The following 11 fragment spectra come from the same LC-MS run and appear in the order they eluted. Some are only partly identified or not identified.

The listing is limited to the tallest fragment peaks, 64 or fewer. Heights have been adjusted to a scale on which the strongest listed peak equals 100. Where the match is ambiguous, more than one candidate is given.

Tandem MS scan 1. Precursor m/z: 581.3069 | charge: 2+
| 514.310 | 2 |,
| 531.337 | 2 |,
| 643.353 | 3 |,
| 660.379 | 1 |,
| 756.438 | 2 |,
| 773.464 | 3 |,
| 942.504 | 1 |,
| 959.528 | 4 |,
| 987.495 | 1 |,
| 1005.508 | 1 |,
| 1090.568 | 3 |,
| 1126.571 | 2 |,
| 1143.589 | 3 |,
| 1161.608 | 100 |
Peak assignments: 531.337 y4, 660.379 y5 +E, 773.464 y6 +L, 959.528 y8 +GE, 1090.568 y9 +M, 987.495 b9, 514.310 y4-NH3, 643.353 y5-NH3, 756.438 y6-NH3, 942.504 y8-NH3, 1161.608 p
Shortlist: {"AMGELESLRR": "firm, 99%"}

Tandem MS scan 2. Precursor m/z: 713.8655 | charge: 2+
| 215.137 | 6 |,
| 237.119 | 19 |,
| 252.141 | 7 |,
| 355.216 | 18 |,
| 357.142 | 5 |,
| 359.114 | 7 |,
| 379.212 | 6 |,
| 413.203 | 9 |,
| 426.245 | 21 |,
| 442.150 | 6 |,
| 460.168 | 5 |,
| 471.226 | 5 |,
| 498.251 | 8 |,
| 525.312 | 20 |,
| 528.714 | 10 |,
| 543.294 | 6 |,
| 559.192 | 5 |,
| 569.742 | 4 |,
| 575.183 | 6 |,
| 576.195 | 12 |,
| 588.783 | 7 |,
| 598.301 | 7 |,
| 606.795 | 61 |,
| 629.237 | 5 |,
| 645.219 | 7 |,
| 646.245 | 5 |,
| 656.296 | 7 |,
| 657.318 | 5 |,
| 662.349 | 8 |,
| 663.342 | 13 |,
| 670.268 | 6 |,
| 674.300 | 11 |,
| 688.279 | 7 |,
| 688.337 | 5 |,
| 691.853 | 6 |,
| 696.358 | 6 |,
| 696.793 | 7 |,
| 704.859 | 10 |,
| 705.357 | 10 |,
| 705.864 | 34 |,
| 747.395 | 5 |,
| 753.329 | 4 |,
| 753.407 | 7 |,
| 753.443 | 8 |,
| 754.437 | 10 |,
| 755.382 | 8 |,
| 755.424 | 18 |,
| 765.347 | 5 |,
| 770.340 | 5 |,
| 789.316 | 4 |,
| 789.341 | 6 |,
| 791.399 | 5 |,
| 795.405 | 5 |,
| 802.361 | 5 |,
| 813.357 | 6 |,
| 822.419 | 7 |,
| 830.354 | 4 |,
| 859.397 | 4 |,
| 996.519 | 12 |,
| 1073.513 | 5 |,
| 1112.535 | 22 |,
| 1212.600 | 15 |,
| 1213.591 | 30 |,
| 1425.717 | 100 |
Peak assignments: 355.216 y3 +AHK, 426.245 y4 +A, 525.312 y5 +V, 996.519 y10, 1212.600 y12 +TD, 606.795 y12++, 663.342 y13++ +L, 215.137 b2 +TL, 674.300 b7, 789.316 b8 +D, 413.203 b4-H2O, 656.296 b7-H2O, 704.859 p-H2O++, 705.357 p-NH3++
Shortlist: {"TLTDGGEDLVAAHK": "firm, 99%"}

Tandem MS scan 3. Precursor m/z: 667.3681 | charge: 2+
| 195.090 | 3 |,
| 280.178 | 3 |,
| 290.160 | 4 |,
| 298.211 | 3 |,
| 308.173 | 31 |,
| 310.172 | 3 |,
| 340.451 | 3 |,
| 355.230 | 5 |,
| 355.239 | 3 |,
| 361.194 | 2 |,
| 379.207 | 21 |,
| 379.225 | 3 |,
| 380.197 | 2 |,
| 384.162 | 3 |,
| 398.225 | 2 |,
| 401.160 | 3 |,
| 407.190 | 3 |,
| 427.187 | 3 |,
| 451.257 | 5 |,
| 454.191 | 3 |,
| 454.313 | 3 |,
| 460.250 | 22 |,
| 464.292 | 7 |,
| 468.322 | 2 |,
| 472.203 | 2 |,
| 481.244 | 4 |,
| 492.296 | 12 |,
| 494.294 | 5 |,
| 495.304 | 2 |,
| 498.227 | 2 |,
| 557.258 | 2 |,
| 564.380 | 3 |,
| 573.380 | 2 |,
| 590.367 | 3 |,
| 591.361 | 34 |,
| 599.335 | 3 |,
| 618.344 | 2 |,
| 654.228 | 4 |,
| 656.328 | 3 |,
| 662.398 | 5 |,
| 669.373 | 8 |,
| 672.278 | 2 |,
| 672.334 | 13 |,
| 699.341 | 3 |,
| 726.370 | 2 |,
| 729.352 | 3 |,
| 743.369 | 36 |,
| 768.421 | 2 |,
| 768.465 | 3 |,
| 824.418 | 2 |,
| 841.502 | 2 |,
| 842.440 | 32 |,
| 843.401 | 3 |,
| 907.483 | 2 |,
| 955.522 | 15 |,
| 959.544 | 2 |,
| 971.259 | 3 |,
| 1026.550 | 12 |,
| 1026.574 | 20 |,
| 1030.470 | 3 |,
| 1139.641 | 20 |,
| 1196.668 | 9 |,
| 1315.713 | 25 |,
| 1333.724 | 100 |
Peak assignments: 460.250 y4, 672.334 y6 +PD, 743.369 y7 +A, 842.440 y8 +V, 955.522 y9 +I, 1026.550 y10 +A, 1139.641 y11 +I, 1196.668 y12 +G, 195.090 b2 +HG, 308.173 b3 +I, 379.207 b4 +A, 492.296 b5 +I, 591.361 b6 +V, 662.398 b7 +A, 824.418 y8-H2O, 290.160 b3-H2O, 361.194 b4-H2O, 280.178 a3, 1333.724 p, 298.211 internal-IAI
Shortlist: {"HGIAIVAPDTSPR": "firm, 99%"}

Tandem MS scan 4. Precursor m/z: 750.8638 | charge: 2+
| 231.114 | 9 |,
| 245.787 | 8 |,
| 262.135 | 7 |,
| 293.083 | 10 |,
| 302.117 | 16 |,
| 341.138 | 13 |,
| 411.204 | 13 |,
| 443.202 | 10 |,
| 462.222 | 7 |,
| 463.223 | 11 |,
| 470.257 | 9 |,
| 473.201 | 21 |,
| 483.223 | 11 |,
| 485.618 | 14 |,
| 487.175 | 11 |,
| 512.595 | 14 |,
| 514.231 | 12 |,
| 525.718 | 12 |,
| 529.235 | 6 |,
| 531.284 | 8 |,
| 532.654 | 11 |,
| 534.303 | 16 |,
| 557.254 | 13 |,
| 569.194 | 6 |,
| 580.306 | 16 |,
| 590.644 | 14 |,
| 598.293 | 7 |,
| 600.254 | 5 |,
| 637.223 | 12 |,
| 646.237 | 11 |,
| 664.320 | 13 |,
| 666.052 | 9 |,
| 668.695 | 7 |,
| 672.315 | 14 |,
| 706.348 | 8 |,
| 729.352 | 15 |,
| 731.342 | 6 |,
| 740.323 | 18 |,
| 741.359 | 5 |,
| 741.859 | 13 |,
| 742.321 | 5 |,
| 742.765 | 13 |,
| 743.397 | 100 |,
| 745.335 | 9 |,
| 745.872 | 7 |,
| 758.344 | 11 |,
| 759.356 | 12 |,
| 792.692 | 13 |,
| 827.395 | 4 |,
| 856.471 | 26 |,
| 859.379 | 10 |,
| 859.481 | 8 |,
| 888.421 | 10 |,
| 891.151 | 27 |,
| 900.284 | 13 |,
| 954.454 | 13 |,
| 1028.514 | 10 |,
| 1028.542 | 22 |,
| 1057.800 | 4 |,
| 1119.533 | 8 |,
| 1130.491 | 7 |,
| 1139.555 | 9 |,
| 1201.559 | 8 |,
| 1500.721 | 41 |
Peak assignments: 262.135 y2 +DK, 462.222 y4 +EA, 743.397 y7 +PLA, 856.471 y8 +I, 1028.514 y10 +GD, 473.201 b5, 758.344 b8 +GDI, 1139.555 y11-NH3, 740.323 b8-H2O, 741.859 p-H2O++, 1500.721 p
Shortlist: {"SAADQGDIPLAEADK": "good, 90%"}

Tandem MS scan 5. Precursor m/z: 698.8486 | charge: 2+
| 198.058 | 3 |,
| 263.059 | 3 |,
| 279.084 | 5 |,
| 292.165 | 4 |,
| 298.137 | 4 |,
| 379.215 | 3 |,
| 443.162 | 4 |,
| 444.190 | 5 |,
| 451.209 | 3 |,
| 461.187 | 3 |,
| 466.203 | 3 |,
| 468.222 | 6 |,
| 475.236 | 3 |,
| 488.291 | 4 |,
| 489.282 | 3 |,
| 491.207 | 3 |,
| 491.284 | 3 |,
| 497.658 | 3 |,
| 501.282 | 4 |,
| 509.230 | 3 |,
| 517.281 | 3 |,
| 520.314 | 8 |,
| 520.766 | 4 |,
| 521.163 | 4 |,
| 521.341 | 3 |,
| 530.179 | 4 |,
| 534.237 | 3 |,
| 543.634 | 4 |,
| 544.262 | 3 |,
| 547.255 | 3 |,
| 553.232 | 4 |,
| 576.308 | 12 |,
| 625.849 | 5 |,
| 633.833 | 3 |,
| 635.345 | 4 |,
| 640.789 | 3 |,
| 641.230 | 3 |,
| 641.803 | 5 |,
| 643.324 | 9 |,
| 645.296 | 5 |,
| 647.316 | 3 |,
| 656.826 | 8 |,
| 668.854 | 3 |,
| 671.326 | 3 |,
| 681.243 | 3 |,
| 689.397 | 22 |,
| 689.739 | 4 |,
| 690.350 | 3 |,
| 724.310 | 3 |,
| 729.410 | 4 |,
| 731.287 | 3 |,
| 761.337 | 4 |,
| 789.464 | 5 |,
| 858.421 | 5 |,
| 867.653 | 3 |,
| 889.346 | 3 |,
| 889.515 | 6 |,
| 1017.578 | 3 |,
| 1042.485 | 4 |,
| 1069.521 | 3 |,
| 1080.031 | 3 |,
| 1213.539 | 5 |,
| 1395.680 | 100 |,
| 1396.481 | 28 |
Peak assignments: 489.282 y4, 576.308 y5 +S, 689.397 y6 +L, 889.515 y8 +TV, 1017.578 y9 +Q, 279.084 b2 +M(+15.99)M, 444.190 b4-CH4SO, 690.350 p-NH3++
Shortlist: {"M(+15.99)MTQTVLSSVQR": "tentative, 60%", "MM(+15.99)TQTVLSSVQR": "speculative, 30%"}
Same sequence; the site is what is uncertain.

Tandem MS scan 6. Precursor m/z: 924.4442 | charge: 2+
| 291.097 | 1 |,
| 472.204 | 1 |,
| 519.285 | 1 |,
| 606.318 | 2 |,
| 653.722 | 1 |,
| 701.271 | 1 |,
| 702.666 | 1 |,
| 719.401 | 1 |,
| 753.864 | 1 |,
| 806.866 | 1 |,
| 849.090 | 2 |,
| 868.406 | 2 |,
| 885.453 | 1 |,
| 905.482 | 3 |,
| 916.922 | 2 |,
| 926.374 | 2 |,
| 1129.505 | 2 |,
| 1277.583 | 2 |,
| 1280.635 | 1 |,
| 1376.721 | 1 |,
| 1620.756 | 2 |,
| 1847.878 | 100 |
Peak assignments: 519.285 y4, 606.318 y5 +S, 719.401 y6 +I, 905.482 y7 +W, 1620.756 y13, 472.204 b4, 926.374 b8-NH3, 1847.878 p
Shortlist: {"INDEVNEEWISDKTR": "good, 90%"}

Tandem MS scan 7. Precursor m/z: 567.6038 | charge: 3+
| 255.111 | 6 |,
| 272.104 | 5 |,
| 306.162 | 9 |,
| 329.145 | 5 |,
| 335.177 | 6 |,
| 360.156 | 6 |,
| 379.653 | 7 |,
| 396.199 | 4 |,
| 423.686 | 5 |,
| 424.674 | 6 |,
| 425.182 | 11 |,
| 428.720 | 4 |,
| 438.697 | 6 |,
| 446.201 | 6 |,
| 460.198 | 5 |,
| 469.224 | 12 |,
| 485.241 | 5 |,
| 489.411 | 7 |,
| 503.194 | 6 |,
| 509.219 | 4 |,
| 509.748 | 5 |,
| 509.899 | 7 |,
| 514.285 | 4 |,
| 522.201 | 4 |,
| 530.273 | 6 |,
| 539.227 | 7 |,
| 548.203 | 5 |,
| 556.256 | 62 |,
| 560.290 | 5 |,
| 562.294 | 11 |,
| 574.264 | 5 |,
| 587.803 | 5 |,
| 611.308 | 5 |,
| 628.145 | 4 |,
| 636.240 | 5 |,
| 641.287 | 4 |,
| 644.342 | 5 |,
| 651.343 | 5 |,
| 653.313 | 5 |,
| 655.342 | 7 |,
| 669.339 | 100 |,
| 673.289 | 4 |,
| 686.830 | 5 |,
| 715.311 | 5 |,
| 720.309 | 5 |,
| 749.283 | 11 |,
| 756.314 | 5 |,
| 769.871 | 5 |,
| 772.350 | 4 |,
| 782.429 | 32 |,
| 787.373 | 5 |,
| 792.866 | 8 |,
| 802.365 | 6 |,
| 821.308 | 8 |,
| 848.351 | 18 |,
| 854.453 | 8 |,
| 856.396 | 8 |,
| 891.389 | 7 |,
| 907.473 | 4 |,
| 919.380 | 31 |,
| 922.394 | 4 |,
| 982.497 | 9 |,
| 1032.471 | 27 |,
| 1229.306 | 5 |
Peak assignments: 306.162 y2 +MR, 469.224 y3 +Y, 556.256 y4 +S, 669.339 y5 +I, 335.177 y5++, 782.429 y6 +I, 982.497 y8 +EA, 686.830 y11++ +KM(+15.99)D, 329.145 b4, 360.156 b7++ +KM(+15.99)D, 848.351 b8 +E, 424.674 b8++, 919.380 b9 +A, 460.198 b9++, 1032.471 b10 +I, 539.227 y4-NH3, 792.866 y14-NH3++, 891.389 a9
Shortlist: {"VGGDKM(+15.99)DEAIISYMR": "firm, 99%"}

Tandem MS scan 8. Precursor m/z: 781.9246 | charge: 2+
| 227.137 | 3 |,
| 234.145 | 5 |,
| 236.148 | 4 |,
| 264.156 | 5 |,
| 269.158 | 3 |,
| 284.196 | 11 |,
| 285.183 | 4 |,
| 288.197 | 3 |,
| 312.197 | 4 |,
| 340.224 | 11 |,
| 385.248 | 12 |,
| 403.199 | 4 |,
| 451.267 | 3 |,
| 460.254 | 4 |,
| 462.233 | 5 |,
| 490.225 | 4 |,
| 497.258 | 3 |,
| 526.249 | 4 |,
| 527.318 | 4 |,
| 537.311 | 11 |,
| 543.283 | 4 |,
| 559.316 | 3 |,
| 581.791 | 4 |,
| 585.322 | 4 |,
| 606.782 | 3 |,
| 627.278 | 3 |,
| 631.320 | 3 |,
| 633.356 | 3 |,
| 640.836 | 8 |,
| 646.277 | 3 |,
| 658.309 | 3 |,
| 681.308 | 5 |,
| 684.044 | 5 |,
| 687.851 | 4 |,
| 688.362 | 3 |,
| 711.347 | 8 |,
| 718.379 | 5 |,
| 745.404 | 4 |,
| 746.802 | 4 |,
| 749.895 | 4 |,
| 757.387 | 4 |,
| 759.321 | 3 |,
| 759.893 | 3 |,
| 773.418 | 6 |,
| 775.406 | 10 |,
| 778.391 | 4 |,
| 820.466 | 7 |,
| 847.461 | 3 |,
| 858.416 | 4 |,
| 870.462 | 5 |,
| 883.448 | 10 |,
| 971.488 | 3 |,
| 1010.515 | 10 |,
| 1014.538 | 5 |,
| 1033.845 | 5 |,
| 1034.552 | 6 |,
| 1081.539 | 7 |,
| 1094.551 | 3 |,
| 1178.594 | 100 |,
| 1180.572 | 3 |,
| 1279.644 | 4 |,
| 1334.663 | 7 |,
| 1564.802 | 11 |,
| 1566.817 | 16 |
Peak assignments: 451.267 y3 +YLR, 1010.515 y8, 1081.539 y9 +A, 1178.594 y10 +P, 1279.644 y11 +T, 284.196 b3 +AVL, 385.248 b4 +T, 778.391 y6-NH3, 631.320 y11-H2O++, 687.851 y12-H2O++, 688.362 y12-NH3++, 1094.551 b11-H2O, 773.418 p-NH3++
Shortlist: {"AVLTPAQSSWAYLR": "good, 90%"}

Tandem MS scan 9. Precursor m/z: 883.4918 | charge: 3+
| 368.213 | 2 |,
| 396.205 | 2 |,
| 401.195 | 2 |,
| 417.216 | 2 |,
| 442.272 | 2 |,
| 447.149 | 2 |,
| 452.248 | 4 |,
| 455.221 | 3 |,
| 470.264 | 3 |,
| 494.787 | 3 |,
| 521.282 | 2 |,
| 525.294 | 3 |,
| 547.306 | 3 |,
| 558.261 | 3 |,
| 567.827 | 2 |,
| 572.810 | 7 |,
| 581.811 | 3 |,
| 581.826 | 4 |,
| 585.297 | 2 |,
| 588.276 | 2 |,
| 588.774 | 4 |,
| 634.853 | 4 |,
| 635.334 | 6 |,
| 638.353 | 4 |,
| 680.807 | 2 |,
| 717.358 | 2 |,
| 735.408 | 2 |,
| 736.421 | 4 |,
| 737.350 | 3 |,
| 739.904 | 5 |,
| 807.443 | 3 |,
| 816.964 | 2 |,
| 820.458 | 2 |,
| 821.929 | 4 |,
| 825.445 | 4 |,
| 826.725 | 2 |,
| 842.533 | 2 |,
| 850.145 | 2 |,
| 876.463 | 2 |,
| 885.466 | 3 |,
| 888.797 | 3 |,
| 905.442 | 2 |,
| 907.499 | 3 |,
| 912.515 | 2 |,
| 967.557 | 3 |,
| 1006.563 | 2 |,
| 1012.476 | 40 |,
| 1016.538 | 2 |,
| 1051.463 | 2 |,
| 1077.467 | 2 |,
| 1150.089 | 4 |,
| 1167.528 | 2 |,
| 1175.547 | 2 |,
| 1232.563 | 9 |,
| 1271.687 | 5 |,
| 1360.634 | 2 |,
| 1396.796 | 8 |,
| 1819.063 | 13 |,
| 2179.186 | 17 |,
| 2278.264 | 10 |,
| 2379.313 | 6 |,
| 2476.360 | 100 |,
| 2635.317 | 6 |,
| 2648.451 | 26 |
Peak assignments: 634.853 y12++, 1396.796 y13 +K, 1819.063 y17, 2179.186 y20 +DMN, 2278.264 y21 +V, 2379.313 y22 +T, 2476.360 y23 +P, 470.264 b5, 452.248 b5-H2O, 1016.538 b20-NH3++, 2648.451 p
Shortlist: {"TAPTVDMNPVLLKPQSDIGAQVVVR": "good, 90%"}

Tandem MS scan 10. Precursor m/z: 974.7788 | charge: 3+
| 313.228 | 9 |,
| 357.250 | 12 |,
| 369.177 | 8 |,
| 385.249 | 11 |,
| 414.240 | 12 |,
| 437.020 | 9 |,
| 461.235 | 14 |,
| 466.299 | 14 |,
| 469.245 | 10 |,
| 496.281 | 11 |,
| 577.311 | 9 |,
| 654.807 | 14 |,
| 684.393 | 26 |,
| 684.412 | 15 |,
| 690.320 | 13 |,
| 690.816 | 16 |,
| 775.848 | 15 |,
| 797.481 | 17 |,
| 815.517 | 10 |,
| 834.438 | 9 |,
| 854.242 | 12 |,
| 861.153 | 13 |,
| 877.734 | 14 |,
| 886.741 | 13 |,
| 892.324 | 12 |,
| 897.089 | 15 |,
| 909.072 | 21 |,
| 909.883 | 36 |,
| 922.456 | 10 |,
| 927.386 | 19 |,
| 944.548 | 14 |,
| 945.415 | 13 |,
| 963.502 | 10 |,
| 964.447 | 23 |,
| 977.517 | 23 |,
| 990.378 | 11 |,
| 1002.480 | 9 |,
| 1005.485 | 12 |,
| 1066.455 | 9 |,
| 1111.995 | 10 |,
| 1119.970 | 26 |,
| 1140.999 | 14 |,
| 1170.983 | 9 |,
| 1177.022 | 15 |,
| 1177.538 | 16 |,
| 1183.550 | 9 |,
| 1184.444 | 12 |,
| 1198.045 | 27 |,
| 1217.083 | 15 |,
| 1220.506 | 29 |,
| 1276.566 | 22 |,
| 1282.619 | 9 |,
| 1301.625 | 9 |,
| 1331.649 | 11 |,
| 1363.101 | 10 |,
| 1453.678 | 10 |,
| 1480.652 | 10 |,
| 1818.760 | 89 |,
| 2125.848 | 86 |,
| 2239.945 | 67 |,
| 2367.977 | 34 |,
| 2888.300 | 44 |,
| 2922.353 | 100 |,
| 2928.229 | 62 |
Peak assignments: 927.386 y9, 1818.760 y18, 909.883 y18++, 2125.848 y20 +FC(+57.02), 1119.970 y21++ +I, 2367.977 y22 +E, 1276.566 y24++ +LA, 684.393 b7, 797.481 b8 +I, 944.548 b9 +F, 466.299 b5-H2O
Shortlist: {"VVATLAEIFC(+57.02)PPAESASHDPANDHSADT": "good, 90%"}

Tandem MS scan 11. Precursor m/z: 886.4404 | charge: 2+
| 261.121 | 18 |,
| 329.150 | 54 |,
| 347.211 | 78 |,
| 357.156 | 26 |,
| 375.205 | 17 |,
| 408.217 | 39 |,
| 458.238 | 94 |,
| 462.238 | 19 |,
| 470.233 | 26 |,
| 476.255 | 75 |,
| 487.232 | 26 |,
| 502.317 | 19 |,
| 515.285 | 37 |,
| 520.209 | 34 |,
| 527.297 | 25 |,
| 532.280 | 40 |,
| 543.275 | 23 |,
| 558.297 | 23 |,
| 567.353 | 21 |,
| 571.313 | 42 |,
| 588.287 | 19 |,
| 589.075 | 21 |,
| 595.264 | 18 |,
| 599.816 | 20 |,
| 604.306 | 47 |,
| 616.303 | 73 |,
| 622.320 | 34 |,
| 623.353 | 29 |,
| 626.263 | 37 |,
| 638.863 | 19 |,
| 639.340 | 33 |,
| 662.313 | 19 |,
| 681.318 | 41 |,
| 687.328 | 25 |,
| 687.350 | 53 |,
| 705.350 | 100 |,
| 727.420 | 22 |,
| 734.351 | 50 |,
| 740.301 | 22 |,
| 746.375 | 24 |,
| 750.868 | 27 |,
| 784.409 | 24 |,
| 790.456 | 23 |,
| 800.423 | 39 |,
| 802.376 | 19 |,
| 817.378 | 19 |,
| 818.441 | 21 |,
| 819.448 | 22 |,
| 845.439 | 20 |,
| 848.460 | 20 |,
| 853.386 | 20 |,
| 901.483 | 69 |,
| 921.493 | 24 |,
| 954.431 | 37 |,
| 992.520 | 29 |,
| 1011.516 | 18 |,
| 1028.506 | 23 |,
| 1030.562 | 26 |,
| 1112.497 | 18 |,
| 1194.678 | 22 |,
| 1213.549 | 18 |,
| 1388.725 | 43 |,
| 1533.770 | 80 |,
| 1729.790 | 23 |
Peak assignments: 626.263 y6, 740.301 y7 +N, 853.386 y8 +L, 954.431 y9 +T, 375.205 b4, 476.255 b5 +T, 604.306 b7 +GA, 705.350 b8 +T, 818.441 b9 +L, 1388.725 b15, 458.238 b5-H2O, 687.350 b8-H2O, 800.423 b9-H2O, 901.483 b10-H2O, 1533.770 b16-H2O, 347.211 a4, 819.448 b9 13C
Shortlist: {"AGFVTGATLTLNGGQYMA": "firm, 99%"}

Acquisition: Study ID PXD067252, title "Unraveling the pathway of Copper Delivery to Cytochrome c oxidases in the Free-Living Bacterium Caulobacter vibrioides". Source organism: Caulobacter vibrioides NA1000. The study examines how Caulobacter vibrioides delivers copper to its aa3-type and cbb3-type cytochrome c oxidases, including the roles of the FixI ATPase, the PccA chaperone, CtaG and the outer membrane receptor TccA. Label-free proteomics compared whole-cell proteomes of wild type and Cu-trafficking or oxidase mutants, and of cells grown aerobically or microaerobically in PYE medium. Experimental condition: strain: NA1000; material: whole cells. The protein sample was treated with trypsin for digestion. Measurements were performed with timsTOF Pro as the instrument.